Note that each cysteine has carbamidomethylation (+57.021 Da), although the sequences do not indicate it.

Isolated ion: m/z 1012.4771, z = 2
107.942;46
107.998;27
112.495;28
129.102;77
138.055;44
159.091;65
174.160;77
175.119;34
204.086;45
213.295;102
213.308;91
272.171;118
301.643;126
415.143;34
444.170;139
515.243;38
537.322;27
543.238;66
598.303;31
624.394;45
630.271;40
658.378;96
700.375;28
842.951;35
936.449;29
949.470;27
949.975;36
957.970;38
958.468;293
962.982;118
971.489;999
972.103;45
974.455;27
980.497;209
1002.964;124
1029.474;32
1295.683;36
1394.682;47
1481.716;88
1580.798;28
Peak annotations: none made
Possible sequences: no confident match

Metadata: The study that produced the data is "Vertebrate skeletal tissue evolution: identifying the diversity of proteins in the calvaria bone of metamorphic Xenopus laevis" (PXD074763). The sample was prepared from Xenopus laevis. Experimental condition: material: calvaria bone (frontoparietal); time: stage NF60 (metamorphic tadpole). The peptides come from proteins digested with trypsin. The spectra come from Q Exactive HF-X, and fragmentation was by HCD.